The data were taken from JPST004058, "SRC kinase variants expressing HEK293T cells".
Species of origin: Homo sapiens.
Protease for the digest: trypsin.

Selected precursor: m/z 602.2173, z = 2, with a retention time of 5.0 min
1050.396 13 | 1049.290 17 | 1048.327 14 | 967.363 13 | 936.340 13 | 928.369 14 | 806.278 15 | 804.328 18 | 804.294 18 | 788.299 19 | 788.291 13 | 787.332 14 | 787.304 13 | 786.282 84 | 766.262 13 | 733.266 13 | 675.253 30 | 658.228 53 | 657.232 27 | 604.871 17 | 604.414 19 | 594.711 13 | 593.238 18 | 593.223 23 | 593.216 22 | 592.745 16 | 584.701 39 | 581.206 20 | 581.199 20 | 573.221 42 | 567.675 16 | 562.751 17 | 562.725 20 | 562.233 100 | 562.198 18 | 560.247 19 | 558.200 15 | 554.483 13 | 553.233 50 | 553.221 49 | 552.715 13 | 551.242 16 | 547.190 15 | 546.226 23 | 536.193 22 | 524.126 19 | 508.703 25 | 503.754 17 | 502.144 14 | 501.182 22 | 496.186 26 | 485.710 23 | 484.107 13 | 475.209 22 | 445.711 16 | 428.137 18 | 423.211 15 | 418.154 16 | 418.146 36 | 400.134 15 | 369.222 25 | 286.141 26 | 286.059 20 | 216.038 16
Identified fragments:
  418.15 y(2)
  547.19 y(3)
  675.25 y(4)
  804.29 y(5)
  400.13 b(2)
  657.23 b(4)
  786.28 b(5)
  658.23 y(4)-NH3
  216.04 a(1)
  501.18 a(3)
  553.22 prec-H3PO4²⁺
  593.22 prec-H2O²⁺
Candidate sequences:
#1 Y(ph)REQEY(ph)R (firm)
Modified residues: phosphorylation on Y1 and phosphorylation on Y6; Formula: C45H68N14O21P2; Share of listed intensity explained: 27%; Bonds covered: 4 of 6; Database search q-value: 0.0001; Order taken from the database: Y1-R2, Y6-R7